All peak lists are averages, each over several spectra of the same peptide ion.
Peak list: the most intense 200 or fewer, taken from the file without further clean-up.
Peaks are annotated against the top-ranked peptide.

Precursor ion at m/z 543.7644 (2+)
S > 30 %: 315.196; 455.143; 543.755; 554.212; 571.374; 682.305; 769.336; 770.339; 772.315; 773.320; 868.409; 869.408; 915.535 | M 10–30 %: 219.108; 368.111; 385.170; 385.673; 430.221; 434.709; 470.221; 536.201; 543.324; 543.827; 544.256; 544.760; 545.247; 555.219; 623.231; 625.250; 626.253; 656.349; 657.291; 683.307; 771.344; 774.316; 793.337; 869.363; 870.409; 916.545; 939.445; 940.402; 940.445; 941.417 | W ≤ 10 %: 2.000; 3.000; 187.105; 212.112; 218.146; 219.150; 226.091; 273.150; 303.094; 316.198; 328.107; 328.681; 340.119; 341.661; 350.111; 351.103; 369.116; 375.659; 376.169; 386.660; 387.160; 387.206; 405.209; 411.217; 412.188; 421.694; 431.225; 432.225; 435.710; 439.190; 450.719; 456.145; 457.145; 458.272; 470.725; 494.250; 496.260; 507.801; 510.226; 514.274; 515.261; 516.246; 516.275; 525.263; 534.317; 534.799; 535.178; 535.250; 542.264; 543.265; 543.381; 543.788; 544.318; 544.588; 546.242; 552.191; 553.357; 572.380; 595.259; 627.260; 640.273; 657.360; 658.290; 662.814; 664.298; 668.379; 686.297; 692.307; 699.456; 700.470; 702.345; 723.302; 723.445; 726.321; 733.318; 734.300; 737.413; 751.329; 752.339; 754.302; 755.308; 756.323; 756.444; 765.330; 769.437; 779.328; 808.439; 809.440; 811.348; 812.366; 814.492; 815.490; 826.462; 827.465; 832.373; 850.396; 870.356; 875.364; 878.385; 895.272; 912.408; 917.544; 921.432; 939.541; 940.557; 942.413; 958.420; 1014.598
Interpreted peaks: y2 (218.146) | y3 (315.196) | y4 (430.221) | y6 (682.305) | y6²⁺ (341.661) | y7 (769.336) | y7²⁺ (385.170) | y8 (868.409) | y8²⁺ (434.709) | y9 (939.445) | y9²⁺ (470.221) | b2 (219.108) | b4 (405.209) | b6 (657.291) | b7 (772.315) | b7²⁺ (386.660) | b8 (869.363) | b9 (940.402) | y6-H2O (664.298) | y7-H2O (751.329) | y7-H2O²⁺ (376.169) | y8-H2O (850.396) | y9-H2O (921.432) | b4-H2O (387.206) | b7-H2O (754.302) | a9 (912.408) | parent-NH3²⁺ (535.250) | parent²⁺ (543.755) | int. VS (187.105) | int. DDP (328.107) | int. SHD (340.119) | int. HDD (368.111) | int. VSHD (439.190) | int. SHDD (455.143) | y2 M+1 (219.150) | y3 M+1 (316.198) | int. HDD M+1 (369.116) | y4 M+1 (431.225) | int. SHDD M+1 (456.145) | y9²⁺ M+1 (470.725) | parent²⁺ M+1 (544.256) | parent²⁺ M+2 (544.760) | b6 M+1 (658.290) | y6 M+1 (683.307) | y7-H2O M+1 (752.339) | b7-H2O M+1 (755.308) | b7-H2O M+2 (756.323) | y7 M+1 (770.339) | y7 M+2 (771.344) | b7 M+1 (773.320) | b7 M+2 (774.316) | y8 M+1 (869.408) | b8 M+1 (870.356) | y8 M+2 (870.409) | y9 M+1 (940.445) | b9 M+1 (941.417) | b9 M+2 (942.413)
Proposed sequence: FAVSHDDPAK 0.99
Mods: none; Chemical formula: C48H71N13O16; Backbone bonds with an ion: 8 of 9

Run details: Organism(s): Zea mays. Fragment ions were generated by CID.